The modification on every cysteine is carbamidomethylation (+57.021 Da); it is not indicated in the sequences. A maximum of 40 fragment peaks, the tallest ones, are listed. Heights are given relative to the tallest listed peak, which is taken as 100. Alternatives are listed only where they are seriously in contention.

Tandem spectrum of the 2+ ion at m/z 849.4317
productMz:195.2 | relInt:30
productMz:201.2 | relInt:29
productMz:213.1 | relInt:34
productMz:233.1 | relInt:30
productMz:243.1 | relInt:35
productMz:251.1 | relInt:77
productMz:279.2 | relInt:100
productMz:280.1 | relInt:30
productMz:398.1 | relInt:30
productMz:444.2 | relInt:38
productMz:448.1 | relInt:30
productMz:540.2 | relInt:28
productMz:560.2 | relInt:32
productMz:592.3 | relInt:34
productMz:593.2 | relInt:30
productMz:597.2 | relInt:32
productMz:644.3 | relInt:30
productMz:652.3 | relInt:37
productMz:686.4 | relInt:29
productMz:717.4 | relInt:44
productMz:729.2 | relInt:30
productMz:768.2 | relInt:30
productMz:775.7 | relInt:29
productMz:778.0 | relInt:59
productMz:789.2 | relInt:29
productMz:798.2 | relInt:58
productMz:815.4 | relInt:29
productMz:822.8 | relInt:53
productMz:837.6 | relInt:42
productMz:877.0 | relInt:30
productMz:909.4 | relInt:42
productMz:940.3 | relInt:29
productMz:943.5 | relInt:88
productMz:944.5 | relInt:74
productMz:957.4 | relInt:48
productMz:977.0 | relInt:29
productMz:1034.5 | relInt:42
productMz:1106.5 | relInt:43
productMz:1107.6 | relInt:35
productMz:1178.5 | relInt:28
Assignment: MFIEAYGAEAGNLALK [probable, 90%]
Modifications: none
Formula: C77H120N18O23S
Theoretical neutral mass: 1696.8494 Da
Share of listed intensity explained: 31%
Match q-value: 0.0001
Protein match: Glucokinase (glk, Q117X6)
Taxon: Trichodesmium erythraeum
Neutral mass: 1696.849 Da
Ion assignments: a2 251.1 | b2 279.2 | y4 444.2 | y5-H2O 540.2 | b5 592.3 | y7 686.4 | y8 815.4 | y10 943.5 | y11 1106.5 | y11 13C 1107.6

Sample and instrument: organism=Trichodesmium erythraeum IMS101. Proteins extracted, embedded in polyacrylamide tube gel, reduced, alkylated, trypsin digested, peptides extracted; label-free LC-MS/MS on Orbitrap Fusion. Protease: trypsin. MS/MS acquired on Orbitrap Fusion. Fragment m/z values are accurate only to about 0.5.